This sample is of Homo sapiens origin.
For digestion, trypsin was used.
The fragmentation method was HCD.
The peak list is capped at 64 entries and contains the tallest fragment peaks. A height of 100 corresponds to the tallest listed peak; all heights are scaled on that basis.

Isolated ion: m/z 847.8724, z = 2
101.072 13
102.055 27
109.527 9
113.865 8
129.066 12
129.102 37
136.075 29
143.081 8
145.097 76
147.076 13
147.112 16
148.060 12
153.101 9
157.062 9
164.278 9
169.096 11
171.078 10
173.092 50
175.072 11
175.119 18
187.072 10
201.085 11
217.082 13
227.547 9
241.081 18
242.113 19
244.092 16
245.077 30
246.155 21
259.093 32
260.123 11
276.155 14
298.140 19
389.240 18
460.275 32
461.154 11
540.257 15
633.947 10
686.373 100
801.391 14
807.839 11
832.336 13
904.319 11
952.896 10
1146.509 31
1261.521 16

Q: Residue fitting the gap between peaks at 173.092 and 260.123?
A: The match is serine (S): gap 87.031, residue mass 87.032.

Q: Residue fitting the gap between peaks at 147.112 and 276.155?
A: Delta = 129.043; match: glutamate (E) (residue mass 129.043).

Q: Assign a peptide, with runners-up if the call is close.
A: {"TASSSDSEEDPEALEK": "high, 99%"}

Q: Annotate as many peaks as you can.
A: 686.37 [y6] | 145.10 [a2] | 173.09 [b2] | 129.10 [y1-H2O] | 259.09 [EE internal] | 460.28 [y4] | 1146.51 [y10] | 245.08 [ED internal] | 102.06 [immonium E] | 242.11 [b3-H2O] | 298.14 [PEA internal] | 241.08 [EE-H2O internal] | 389.24 [y3] | 147.11 [y1] | 1261.52 [y11] | 276.16 [y2] | 801.39 [y7] | 147.08 [SS-CO internal] | 217.08 [SE internal] | 201.09 [EA internal] | 175.07 [SS internal] | 260.12 [b3] | 461.15 [DSEE internal] | 157.06 [SS-H2O internal]

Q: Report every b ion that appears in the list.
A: b2 and b3.

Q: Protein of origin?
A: Protein KRI1 homolog (KRI1, Q8N9T8), residues 91 to 106.

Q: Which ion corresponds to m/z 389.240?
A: At m/z 389.240 the ion is y3, which denotes the last 3 residues (LEK), charge 1+.

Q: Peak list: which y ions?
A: y1, y2, y3, y4, y6, y7, y10 and y11.